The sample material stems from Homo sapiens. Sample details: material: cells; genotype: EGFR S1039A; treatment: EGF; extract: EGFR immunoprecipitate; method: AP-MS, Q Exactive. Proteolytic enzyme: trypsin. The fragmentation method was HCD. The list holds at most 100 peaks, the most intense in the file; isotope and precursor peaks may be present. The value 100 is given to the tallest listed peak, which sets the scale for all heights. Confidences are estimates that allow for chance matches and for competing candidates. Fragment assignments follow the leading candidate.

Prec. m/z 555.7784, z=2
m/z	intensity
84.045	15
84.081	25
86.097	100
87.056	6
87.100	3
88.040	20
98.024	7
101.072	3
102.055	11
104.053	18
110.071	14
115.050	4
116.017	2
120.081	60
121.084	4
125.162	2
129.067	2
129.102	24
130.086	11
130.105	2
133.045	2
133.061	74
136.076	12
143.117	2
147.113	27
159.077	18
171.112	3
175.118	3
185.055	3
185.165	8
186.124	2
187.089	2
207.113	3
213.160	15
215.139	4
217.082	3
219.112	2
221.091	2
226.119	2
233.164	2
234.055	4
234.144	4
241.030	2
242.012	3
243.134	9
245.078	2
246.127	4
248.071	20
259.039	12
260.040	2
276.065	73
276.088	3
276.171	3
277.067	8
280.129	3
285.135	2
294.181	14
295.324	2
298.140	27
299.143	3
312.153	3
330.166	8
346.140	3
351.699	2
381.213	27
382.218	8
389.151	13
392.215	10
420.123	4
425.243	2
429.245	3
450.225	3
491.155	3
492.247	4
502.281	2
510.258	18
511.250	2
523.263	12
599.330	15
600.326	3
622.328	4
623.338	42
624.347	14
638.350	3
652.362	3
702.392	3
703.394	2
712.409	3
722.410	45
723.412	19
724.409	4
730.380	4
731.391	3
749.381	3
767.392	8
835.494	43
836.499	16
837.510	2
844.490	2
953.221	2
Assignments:
84.045  imm(E-H2O)
84.081  imm(K-NH3)
86.097  imm(L/I)
87.100  imm(L/I) isotope
88.040  a1
102.055  imm(E)
120.081  imm(F)
121.084  imm(F) isotope
129.102  y1-H2O
130.086  y1-NH3
130.105  y1-H2O isotope
147.113  y1
185.165  int. LV-CO
213.160  int. LV
215.139  int. LE-CO
217.082  int. ES
243.134  int. LE
248.071  a2
276.065  b2
276.171  y2-H2O
277.067  b2 isotope
294.181  y2
312.153  int. LES-H2O
330.166  int. LES
381.213  y3
382.218  y3 isotope
389.151  b3
492.247  y4-H2O
510.258  y4
623.338  y5
624.347  y5 isotope
722.410  y6
723.412  y6 isotope
724.409  y6 2nd isotope
835.494  y7
836.499  y7 isotope
Plausible peptides: {"DC[+57.0215]LVLESFK": 0.60, "DC[+57.0215]LVLQ[+0.9840]SFK": 0.30}
More than one peptide fits the precursor and some of the fragments.